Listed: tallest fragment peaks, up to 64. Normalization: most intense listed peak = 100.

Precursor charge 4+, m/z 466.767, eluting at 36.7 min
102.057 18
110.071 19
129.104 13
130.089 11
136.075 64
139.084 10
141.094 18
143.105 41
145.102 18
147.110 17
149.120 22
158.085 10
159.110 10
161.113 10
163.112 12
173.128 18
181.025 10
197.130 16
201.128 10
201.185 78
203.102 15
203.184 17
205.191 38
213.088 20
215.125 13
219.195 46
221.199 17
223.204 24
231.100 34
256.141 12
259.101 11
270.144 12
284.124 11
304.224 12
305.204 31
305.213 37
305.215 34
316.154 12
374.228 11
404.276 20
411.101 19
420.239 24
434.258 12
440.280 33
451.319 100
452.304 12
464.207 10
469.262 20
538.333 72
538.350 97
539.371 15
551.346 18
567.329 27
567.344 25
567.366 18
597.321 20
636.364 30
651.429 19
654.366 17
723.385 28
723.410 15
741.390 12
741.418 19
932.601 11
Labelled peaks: {"102.057": "immonium E", "136.075": "immonium Y", "305.213": "whole tag", "440.280": "a1", "451.319": "y1", "538.350": "y2", "567.344": "b2", "597.321": "y8-17^2", "636.364": "b3-18", "651.429": "y3", "654.366": "b3", "723.410": "b4-18", "741.418": "b4"}
Leading candidate: [+304.2054]-YVSSLTEEISK[+304.2054]
Match probability: 0.99
Elemental formula: C69[13C]14H138N18[15N]2O27; Monoisotopic mass: 1863.0451 Da; Intensity explained: 32%; Species: Felis catus; Neutral mass: 1863.039 Da; Residues whose order the peaks leave open: Y1-V2, L5-E8

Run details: The sample comes from Felis catus. Sample details: time: 7 days post-infection. The protease used was trypsin. Acquisition instrument: TripleTOF 5600.